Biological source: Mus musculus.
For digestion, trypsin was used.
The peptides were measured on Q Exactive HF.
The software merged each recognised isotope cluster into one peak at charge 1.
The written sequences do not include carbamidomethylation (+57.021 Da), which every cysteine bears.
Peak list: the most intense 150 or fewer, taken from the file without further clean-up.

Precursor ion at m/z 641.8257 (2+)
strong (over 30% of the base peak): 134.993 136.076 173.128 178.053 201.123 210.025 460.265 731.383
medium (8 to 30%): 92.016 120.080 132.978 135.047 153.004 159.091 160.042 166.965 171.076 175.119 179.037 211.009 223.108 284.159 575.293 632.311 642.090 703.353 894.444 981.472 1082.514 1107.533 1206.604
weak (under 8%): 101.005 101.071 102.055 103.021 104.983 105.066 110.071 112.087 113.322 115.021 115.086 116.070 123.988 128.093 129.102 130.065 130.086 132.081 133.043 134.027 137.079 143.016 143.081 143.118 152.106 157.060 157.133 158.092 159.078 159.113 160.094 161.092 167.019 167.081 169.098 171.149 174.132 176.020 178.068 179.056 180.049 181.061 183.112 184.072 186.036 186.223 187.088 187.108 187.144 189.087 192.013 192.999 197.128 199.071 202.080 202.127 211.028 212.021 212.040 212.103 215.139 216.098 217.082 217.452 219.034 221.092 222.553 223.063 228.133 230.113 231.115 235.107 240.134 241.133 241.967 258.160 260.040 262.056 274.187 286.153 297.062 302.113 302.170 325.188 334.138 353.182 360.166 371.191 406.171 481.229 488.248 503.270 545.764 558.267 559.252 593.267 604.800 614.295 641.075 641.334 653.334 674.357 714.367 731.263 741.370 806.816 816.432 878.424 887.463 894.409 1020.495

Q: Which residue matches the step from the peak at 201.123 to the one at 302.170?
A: The spacing comes out at 101.047. That corresponds to threonine (T), residue mass 101.048.

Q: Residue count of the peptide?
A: 11 amino acid residues.

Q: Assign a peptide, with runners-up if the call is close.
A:
#1 SLTSYGVDWVR, 99%

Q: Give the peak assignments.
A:
ion	m/z
a2	173.128
y6	731.383
b2	201.123
imm(Y)	136.076
y3	460.265
y7	894.444
y1	175.119
imm(W)	159.091
y9	1082.514
y8	981.472
y4	575.293
internal-TS-H2O	171.076
b3-H2O	284.159
internal-TS-CO	161.092
b4-H2O	371.191
b3	302.170
a2 isotope	174.132
y5	674.357
internal-TS	189.087
internal-WV-CO	258.160
internal-LT	215.139
y2	274.187
internal-WV	286.153
internal-DW	302.113
b2 isotope	202.127
b2-H2O	183.112
y4-NH3	558.267
internal-LT-H2O	197.128
imm(Y) isotope	137.079
imm(W) isotope	160.094
internal-YG	221.092
internal-LT-CO	187.144
y1-NH3	158.092
imm(R-NH3)	112.087

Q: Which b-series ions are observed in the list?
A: b2 and b3.

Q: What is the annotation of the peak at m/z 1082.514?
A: Identity of m/z 1082.514: y9 - the last 9 residues (TSYGVDWVR), charge 1+.

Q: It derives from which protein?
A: Immunoglobulin heavy variable 2-6-8 (Ighv2-6-8, A0A0A6YWY9), residues 47 to 57 (other genes whose proteins hold it: 4).